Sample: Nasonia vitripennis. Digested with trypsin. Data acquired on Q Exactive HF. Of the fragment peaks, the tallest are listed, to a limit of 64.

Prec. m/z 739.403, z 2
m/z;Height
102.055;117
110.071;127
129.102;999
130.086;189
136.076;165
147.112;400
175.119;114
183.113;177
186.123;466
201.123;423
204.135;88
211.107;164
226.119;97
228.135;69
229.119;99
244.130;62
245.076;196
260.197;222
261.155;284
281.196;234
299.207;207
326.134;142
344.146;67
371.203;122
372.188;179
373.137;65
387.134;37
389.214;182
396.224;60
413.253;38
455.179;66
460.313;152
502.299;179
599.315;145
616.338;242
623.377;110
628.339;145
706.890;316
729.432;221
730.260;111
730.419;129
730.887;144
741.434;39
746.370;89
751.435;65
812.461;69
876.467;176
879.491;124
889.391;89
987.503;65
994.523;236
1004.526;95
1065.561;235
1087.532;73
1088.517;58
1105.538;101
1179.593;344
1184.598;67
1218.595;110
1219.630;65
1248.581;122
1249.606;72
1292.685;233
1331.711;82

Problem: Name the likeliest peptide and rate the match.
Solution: GKLNADQQYSLIK
Match confidence: 99%

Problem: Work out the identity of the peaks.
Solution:
mz,ion
129.10,y1-H2O+
186.12,b2+
201.12,internal-SL
147.11,y1+
1179.59,y10+
994.52,y8+
1065.56,y9+
281.20,b3-H2O+
1292.69,y11+
260.20,y2+
299.21,b3+
130.09,y1-NH3+
183.11,internal-SL-H2O
136.08,immonium Y
460.31,y4+
599.32,b6+
730.89,precursor-NH3++
879.49,y7+
623.38,y5+
1218.60,b11+
1105.54,b10+
1331.71,b12+
1087.53,b10-H2O+
228.14,internal-LN
751.44,y6+
396.22,b4-NH3+
1088.52,b10-NH3+
413.25,b4+
Likely also present: EVDEQM(ox)LNIQNK, charge 2, m/z 738.85; its peaks: b2+ 229.12, y2+ 261.16, b3+ 344.15, y3+ 389.21, y4+ 502.30, y5+ 616.34, y10+ 1248.58